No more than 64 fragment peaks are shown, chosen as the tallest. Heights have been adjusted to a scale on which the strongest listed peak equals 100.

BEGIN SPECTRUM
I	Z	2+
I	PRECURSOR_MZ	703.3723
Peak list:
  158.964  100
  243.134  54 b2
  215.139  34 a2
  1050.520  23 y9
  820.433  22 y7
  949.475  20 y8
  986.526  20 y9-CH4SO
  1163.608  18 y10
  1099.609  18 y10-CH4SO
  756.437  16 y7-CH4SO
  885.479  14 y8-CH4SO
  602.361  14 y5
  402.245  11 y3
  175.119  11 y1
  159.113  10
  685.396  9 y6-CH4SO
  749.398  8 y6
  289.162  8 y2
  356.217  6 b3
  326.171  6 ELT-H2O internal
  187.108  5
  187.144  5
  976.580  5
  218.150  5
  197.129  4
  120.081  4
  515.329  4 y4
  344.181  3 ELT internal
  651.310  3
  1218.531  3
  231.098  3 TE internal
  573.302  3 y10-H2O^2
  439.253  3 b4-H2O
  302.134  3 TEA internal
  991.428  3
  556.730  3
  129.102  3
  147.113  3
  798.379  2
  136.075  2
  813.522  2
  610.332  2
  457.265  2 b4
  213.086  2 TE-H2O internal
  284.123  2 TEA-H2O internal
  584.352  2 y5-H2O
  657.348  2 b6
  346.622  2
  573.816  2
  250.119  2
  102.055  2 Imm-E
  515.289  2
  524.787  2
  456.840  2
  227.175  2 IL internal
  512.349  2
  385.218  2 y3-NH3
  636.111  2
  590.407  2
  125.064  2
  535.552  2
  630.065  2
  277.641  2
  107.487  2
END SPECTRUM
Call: IELTEAM[Oxidation]SILNR (99%)
Mods: oxidation on M7
Molecular formula: C59H104N16O21S
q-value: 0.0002
Source protein: ATP-binding protein (NCAV_1017, A0A2K5ARH3)
Organism: Candidatus Nitrosocaldus
Order not shown by the fragments: I1-E2

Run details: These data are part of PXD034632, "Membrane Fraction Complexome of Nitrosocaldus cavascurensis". The sample comes from Candidatus Nitrosocaldus cavascurensis. Conditions of this sample: material: cell membrane fraction; medium: freshwater medium with 1 mM ammonium chloride and 1 mM pyruvate; setting: bioreactor batch culture at 68 °C, pH 7.0; extract: n-dodecyl-beta-D-maltoside solubilized membrane proteins, blue-native PAGE gel bands. Proteins were cut into peptides with trypsin. MS used: Q Exactive HF. The peak lists were processed by MaxQuant, which moves fragments of known charge to their 1+ m/z.